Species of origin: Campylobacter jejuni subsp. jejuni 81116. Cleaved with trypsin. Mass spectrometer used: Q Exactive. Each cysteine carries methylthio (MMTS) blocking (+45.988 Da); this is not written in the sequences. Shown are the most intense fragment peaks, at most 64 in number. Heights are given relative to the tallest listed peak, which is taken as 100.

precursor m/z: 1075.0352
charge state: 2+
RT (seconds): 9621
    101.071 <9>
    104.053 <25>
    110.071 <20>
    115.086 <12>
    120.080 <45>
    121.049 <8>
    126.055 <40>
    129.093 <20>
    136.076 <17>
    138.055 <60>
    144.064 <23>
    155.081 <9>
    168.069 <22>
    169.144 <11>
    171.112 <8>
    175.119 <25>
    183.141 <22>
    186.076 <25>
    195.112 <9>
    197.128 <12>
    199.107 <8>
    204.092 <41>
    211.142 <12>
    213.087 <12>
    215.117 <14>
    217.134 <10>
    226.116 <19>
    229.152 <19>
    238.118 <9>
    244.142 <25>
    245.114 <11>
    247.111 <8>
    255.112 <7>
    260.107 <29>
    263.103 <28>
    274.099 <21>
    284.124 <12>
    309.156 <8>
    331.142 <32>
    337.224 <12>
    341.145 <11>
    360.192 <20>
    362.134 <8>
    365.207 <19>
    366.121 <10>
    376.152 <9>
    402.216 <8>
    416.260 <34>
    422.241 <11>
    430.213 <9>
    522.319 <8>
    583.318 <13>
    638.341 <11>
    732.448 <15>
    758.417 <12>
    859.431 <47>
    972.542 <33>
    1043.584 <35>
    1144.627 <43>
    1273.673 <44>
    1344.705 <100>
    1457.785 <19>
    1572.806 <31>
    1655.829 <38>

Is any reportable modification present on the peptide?
Yes, it carries oxidation on M6.

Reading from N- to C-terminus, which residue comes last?
Arginine (R).

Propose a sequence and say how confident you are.
GAMAVM(ox)DIAETAITNLDQIR
Assignment confidence: 0.99
Close rivals: nothing close

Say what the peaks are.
{"101.071": "a2", "104.053": "immonium M", "175.119": "y1", "260.107": "b3", "331.142": "b4", "362.134": "int. VM(ox)D", "376.152": "int. M(ox)DI", "402.216": "a5", "416.260": "y3", "430.213": "b5", "758.417": "y6", "972.542": "y8", "1043.584": "y9", "1144.627": "y10", "1273.673": "y11", "1344.705": "y12", "1457.785": "y13", "1572.806": "y14"}

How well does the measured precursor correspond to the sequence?
Expected m/z 1075.0350; deviation +0.2 ppm.